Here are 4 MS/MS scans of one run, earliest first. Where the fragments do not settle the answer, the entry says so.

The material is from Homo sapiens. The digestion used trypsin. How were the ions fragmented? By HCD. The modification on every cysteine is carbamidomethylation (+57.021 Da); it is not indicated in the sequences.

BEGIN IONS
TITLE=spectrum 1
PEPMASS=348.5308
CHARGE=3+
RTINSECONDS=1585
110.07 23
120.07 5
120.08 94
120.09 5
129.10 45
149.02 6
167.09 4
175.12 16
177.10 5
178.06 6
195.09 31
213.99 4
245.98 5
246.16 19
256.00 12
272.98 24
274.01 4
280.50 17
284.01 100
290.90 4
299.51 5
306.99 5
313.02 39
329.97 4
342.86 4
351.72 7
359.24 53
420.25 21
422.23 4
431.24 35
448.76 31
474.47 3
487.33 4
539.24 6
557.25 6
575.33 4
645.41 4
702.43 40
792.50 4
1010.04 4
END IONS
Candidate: FGHGSAKLAR [0.99]
Modifications: none | Matched intensity: 55% | Organism: Homo sapiens | Precursor neutral mass: 1042.571 Da
Assigned peaks:
mz,ion
120.08,immonium F
359.24,y3
702.43,y7
195.09,int. GH
448.76,y9^2+
110.07,immonium H
420.25,y8^2+
246.16,y2
280.50,y8^3+
175.12,y1
351.72,y7^2+
539.24,b6-H2O
557.25,b6
177.10,a2
299.51,y9^3+
645.41,y6
342.86,precursor-NH3^3+
167.09,int. GH-CO
487.33,y4

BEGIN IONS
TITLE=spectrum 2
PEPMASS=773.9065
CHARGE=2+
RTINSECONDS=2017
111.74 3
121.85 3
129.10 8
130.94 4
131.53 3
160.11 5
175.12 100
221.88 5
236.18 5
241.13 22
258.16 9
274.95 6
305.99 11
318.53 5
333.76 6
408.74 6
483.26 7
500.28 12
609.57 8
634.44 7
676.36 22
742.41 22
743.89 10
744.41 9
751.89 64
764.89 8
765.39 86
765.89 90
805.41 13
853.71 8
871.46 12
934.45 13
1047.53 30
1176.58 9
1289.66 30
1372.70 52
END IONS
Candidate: TRLELEENQMKR [0.99]
Modifications: none | Matched intensity: 75% | Organism: Homo sapiens | Precursor neutral mass: 1545.798 Da
Assigned peaks:
mz,ion
175.12,y1
765.89,precursor-NH3^2+ isotope
765.39,precursor-NH3^2+
1372.70,b11
1289.66,y10
1047.53,y8
241.13,b2-NH3
676.36,y5
742.41,b6
934.45,y7
805.41,y6
500.28,b4
871.46,b7
258.16,b2
1176.58,y9
764.89,precursor-H2O^2+
483.26,b4-NH3

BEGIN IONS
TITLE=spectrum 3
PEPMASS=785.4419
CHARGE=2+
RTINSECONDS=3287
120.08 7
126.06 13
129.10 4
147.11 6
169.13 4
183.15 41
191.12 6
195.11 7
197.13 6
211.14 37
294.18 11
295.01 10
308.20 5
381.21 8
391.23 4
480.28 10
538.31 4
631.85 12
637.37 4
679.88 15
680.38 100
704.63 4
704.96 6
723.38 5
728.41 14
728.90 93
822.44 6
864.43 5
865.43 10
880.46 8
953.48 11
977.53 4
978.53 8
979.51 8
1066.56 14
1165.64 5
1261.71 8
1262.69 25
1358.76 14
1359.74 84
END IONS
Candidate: IPPPVIMVQN(deam)VSFK [0.65] or IPPPVIMVQ(deam)NVSFK [0.30]
Organism: Homo sapiens | Precursor neutral mass: 1568.869 Da
Assigned peaks, assuming the first:
mz,ion
680.38,y12^2+
728.90,y13^2+
1359.74,y12
183.15,a2
211.14,b2
1262.69,y11
1066.56,y9
631.85,y11^2+
953.48,y8
294.18,y2
480.28,y4
381.21,y3
195.11,int. PP
120.08,immonium F
197.13,int. PV
822.44,y7
147.11,y1
1165.64,y10
308.20,b3
723.38,y6
129.10,y1-H2O
538.31,int. PPVIM
169.13,int. PV-CO
391.23,int. PPPV

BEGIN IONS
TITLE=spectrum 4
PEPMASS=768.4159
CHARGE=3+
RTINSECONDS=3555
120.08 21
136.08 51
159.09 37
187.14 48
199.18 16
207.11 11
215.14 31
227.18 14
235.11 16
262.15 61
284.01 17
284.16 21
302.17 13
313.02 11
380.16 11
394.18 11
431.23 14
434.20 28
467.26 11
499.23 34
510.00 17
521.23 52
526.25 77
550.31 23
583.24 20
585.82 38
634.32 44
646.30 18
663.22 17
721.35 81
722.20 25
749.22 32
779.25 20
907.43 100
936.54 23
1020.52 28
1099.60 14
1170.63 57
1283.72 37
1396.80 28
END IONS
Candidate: YIQRYLVYAILWSLSGDSR [0.99]
Modifications: none | Matched intensity: 62% | Organism: Homo sapiens | Precursor neutral mass: 2302.226 Da
Assigned peaks:
mz,ion
907.43,y8
721.35,y7
262.15,y2
1170.63,b9
521.23,y5
136.08,immonium Y
634.32,y6
585.82,b9^2+
1283.72,b10
159.09,immonium W
1020.52,y9
434.20,y4
1396.80,b11
936.54,b7
550.31,b8^2+
235.11,int. YA
199.18,int. IL-CO
227.18,int. IL
1099.60,b8
207.11,int. YA-CO